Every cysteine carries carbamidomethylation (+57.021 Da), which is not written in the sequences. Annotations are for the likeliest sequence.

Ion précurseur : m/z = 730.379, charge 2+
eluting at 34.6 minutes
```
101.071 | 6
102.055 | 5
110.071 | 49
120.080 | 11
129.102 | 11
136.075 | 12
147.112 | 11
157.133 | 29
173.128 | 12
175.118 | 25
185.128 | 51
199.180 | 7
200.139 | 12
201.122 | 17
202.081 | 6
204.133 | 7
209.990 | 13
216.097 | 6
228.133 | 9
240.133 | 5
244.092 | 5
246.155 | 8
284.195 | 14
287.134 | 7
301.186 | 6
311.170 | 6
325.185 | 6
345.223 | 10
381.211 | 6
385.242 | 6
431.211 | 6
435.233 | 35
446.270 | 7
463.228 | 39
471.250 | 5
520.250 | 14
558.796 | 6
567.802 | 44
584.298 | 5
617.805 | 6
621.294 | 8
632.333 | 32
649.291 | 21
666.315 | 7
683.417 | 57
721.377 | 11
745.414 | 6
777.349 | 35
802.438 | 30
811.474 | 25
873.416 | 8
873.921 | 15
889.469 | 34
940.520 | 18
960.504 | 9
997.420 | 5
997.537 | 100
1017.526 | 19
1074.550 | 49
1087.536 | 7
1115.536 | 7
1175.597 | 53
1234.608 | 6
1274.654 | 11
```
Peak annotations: y1 +R 175.118 | y2 +A 246.155 | y3 +V 345.223 | y6 +PLQ 683.417 | y7 +Q 811.474 | y8 +E 940.520 | y9 +G 997.537 | y10^2 +H 567.802 | b4 463.228 | b5 +G 520.250 | b6 +E 649.291 | b7 +Q 777.349 | b10 +PLQ 1115.536 | y10-H2O^2 558.796 | a4 435.233 | a6 621.294 | precursor-H2O^2 721.377 | int. QV-CO 200.139 | int. QV 228.133 | Imm-Q 101.071 | Imm-E 102.055 | Imm-H 110.071
Leading candidate: [Gln->pyro-Glu]-QTLHGEQPLQVAR [0.90]
Molecular formula: C63H102N20O20
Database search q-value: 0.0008
Residues whose order the peaks leave open: Q1-L3, P8-Q10

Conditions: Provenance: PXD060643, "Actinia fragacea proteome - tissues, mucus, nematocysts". The sample was prepared from Actinia fragacea. Conditions of this sample: extract: SDT buffer protein extract, trypsin digest. Digestion was done with trypsin. Spectra were recorded on Q Exactive HF using HCD fragmentation.